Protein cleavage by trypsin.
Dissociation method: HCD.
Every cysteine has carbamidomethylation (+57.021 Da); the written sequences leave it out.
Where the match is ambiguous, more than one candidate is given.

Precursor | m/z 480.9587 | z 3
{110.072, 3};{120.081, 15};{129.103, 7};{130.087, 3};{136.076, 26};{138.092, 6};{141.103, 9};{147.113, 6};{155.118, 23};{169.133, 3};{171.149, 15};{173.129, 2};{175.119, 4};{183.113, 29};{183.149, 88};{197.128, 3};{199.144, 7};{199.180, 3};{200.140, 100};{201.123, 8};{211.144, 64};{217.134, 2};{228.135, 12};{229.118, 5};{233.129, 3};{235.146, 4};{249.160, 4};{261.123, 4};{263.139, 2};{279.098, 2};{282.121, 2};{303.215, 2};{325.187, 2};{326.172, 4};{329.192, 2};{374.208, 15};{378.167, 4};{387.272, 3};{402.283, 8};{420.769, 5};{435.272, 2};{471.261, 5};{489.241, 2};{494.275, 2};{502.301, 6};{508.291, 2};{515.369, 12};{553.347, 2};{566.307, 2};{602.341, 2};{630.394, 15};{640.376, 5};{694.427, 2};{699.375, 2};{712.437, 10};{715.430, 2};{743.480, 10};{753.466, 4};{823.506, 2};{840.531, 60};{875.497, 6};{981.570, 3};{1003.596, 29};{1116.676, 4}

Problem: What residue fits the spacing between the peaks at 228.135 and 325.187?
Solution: Observed difference: 97.052. Matching residue: proline (P). Residue mass: 97.053.

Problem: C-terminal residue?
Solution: Residue: lysine (K).

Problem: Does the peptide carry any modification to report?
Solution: Negative.

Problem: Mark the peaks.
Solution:
mz,ion
147.113,y1
303.215,y2
402.283,y3
515.369,y4
630.394,y5
743.480,y6
840.531,y7
420.769,y7++
1003.596,y8
502.301,y8++
1116.676,y9
228.135,b2
325.187,b3
129.103,y1-H2O
130.087,y1-NH3
823.506,y7-NH3
200.140,a2
183.149,int LP-CO
201.123,int LD-CO
211.144,int LP
229.118,int LD
233.129,int YP-CO
261.123,int YP
326.172,int PLD
374.208,int PIY
471.261,int PIYP
694.427,int PLDIVR
699.375,int PIYPLD
136.076,immonium Y

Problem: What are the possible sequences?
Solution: NLPIYPLDIVRK
ID confidence: 99%